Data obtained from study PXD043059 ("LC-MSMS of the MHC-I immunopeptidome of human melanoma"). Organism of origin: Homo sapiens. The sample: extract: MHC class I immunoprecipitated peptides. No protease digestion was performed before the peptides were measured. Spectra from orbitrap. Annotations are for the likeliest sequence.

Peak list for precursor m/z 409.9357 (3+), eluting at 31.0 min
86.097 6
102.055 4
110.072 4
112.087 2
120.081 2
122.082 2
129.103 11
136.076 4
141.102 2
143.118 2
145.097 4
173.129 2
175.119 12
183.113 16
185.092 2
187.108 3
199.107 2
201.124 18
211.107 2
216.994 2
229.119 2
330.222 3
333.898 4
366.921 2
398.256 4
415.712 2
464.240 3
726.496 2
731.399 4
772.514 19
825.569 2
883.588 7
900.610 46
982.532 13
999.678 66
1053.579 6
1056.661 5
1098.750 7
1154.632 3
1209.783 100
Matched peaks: y1 +R (175.119); y5(2+) (330.222); y6 +L (772.514); y7 +K (900.610); y8 +V (999.678); y8(3+) (333.898); y9 +V (1098.750); y9(3+) (366.921); b2 +EV (229.119); y7-17 (883.588); b2-18 (211.107); a1 (102.055); a2 (201.124); L/I immonium (86.097); R-17 immonium (112.087)
Leading candidate: EVVKLRISKR
Certainty: 0.99
Mods: none; Calculated mass: 1226.7823 Da; Matched intensity: 50%; From protein: Thioredoxin reductase 2, mitochondrial (TXNRD2, Q9NNW7); Residues: 503-512; Precursor neutral mass: 1226.785 Da; Residues whose order the peaks leave open: R6-K9